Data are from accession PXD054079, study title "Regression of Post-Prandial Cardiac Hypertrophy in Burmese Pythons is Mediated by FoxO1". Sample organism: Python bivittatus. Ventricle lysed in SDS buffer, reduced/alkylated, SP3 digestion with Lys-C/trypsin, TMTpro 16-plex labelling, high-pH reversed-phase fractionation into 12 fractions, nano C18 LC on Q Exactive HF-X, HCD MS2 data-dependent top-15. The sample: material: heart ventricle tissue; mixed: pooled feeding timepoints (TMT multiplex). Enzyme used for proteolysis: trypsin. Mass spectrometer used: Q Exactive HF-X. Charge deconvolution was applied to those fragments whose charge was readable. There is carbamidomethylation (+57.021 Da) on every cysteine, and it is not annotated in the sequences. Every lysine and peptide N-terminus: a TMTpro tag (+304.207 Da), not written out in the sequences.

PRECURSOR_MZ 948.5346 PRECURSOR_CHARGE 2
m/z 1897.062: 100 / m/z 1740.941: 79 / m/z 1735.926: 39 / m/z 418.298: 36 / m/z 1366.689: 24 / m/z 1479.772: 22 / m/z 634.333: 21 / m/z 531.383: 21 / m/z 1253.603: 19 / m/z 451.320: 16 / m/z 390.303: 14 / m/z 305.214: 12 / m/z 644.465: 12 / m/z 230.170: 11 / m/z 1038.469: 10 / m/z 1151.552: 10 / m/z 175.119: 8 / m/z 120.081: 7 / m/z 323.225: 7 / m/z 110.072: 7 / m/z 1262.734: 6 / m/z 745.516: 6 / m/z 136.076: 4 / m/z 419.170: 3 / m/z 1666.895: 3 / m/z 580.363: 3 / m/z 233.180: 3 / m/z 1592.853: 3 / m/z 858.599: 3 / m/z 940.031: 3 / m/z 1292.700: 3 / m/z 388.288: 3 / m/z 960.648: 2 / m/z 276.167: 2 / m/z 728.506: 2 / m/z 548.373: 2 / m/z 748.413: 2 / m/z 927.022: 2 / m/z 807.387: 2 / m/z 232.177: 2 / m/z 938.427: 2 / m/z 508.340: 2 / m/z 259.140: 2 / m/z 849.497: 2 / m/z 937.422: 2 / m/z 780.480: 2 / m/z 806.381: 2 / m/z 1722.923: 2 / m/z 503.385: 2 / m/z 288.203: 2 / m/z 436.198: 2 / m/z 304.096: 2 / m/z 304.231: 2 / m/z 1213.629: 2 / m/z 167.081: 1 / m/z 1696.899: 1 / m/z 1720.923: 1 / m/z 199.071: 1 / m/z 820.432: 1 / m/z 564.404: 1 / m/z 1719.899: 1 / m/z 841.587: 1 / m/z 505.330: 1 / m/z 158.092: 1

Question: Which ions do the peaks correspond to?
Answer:
175.119: y1
276.167: y2
436.198: y3
634.333: y5
806.381: y7
937.422: y8
1038.469: y9
1151.552: y10
418.298: b1
531.383: b2
644.465: b3
745.516: b4
858.599: b5
1262.734: b9
158.092: y1-NH3
259.140: y2-NH3
419.170: y3-NH3
390.303: a1
503.385: a2
304.096: int. MGD
305.214: whole tag
938.427: y8 isotope

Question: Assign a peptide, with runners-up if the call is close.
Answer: LILTLTMGDVVCTR (very high)

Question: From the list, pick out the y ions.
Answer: y1, y2, y3, y5, y7, y8, y9 and y10.